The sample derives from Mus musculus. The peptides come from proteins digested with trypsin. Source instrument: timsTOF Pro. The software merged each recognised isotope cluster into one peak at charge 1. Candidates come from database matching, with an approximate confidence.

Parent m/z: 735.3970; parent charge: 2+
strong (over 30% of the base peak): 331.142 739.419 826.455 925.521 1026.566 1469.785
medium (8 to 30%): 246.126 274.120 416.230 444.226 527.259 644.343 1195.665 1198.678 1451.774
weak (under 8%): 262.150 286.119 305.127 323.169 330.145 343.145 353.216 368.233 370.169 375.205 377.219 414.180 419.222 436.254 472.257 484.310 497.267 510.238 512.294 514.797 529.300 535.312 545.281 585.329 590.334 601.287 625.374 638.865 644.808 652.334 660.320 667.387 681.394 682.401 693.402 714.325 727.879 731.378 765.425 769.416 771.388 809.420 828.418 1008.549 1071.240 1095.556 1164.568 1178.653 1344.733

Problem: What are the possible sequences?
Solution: C[+57.0215]LGITVSGGIHISR (confident)

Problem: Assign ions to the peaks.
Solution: y10 at 1026.566, y8 at 826.455, parent at 1469.785, b3 at 331.142, y7 at 739.419, y9 at 925.521, a4 at 416.230, b2 at 274.120, b5-18 at 527.259, a2 at 246.126, b6 at 644.343, b4 at 444.226, y4 at 512.294, y10-18 at 1008.549, y5 at 625.374, y6 at 682.401, b5 at 545.281, b7 at 731.378, y12-18 at 1178.653, y8-17 at 809.420, y2 at 262.150, b11 at 1095.556, y12-17^2+ at 590.334

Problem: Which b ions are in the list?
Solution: b2, b3, b4, b5, b6, b7 and b11.

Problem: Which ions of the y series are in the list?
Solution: y2, y4, y5, y6, y7, y8, y9 and y10.

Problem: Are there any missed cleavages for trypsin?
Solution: Count: 0.

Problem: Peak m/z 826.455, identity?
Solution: The annotation at m/z 826.455 is y8, which stands for the last 8 residues (SGGIHISR), charge 1+.